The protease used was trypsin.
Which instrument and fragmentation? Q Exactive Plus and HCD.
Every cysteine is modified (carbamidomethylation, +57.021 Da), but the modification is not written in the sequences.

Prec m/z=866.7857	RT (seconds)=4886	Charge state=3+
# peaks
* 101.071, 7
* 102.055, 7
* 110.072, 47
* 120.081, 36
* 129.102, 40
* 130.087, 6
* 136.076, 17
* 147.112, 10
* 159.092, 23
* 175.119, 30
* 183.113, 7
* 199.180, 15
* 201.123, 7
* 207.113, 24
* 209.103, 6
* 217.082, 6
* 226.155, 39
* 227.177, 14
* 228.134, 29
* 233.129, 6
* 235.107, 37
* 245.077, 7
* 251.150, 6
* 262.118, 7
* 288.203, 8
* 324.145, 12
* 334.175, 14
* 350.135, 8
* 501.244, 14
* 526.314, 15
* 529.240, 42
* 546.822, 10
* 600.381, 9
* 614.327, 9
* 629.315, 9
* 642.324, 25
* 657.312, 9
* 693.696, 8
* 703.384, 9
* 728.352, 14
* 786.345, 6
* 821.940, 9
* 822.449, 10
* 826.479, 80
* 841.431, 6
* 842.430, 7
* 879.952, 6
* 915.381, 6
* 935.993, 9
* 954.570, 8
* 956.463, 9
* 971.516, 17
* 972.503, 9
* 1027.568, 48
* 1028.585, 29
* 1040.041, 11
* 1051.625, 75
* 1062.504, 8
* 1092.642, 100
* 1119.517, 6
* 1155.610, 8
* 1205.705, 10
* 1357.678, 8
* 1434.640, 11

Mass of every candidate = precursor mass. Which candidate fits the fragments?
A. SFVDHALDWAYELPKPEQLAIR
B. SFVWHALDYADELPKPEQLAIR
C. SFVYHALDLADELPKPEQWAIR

Answer B: SFVWHALDYADELPKPEQLAIR. Counting the matched b and y ions gives 12 for A, 19 for B and 5 for C.

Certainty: 99%
Fragment annotation: immonium Q 101.071, immonium E 102.055, immonium H 110.072, immonium F 120.081, immonium Y 136.076, immonium W 159.092, y1 175.119, a2 207.113, int. HA 209.103, int. DE-CO 217.082, int. PK 226.155, b2 235.107, int. DE 245.077, y2 288.203, int. WH 324.145, b3 334.175, int. DYA 350.135, y9(2+) 526.314, y5 600.381, a5 629.315, b5 657.312, b6 728.352, y14(2+) 821.940, y7 826.479, b7 841.431, y16(2+) 935.993, y8 954.570, b8 956.463, y17(2+) 971.516, y18(2+) 1040.041, y9 1051.625, b9 1119.517, b12 1434.640